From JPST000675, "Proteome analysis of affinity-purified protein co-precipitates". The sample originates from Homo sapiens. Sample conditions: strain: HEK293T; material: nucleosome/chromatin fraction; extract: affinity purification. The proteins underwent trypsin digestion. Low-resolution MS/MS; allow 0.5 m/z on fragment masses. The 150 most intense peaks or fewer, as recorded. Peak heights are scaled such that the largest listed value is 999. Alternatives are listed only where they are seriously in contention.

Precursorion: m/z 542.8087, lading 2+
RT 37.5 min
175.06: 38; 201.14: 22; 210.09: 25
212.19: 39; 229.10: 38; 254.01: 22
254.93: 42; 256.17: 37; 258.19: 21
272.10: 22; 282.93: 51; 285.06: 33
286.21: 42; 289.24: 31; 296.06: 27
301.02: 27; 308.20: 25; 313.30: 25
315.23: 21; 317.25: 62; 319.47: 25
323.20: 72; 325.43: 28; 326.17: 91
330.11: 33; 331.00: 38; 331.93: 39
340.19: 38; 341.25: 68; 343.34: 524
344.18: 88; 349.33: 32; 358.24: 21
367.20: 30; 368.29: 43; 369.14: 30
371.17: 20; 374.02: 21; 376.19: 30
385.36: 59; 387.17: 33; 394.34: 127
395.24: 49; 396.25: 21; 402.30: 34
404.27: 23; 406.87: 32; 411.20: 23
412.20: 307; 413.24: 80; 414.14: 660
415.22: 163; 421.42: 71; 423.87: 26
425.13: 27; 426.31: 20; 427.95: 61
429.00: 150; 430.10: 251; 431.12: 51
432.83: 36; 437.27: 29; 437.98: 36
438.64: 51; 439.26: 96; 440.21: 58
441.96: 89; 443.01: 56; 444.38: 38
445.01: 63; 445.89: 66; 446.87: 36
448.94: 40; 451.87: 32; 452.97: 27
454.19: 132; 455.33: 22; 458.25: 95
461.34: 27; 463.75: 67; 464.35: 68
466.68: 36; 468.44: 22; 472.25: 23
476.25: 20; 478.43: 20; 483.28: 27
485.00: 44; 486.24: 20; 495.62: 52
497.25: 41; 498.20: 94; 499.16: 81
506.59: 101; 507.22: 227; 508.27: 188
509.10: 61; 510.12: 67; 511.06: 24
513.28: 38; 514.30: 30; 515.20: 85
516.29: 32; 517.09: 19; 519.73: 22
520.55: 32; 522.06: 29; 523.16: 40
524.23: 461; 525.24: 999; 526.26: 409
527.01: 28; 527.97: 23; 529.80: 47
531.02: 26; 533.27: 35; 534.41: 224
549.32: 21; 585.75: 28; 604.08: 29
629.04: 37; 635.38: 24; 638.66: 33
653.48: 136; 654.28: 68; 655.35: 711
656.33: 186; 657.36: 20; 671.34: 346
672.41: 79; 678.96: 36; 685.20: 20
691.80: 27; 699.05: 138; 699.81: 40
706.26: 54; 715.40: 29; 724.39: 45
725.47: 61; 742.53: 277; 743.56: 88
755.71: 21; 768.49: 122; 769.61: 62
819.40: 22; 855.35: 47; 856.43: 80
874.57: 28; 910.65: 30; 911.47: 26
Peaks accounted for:
mz,ion
175.06,y(1)
326.17,y(3)-17
343.34,y(3)
412.20,b(5)-18
413.24,b(5)-18 M+1
414.14,y(4)
415.22,y(4) M+1
430.10,b(5)
431.12,b(5) M+1
507.22,y(10)^2
525.24,b(6)-18 or y(5)-17
653.48,b(7)-18
655.35,y(6)
656.33,y(6) M+1
671.34,b(7)
672.41,b(7) M+1
742.53,b(8)
743.56,b(8) M+1
768.49,y(7)
769.61,y(7) M+1
Suggested sequence: ASASLLQAPAR [0.99]
Modified residues: none
Molecular formula: C46H81N15O15
Bond coverage: 6 of 10
Protein: RNA exonuclease 1 homolog (REXO1, Q8N1G1)
Organism: Homo sapiens
Neutral mass: 1083.603 Da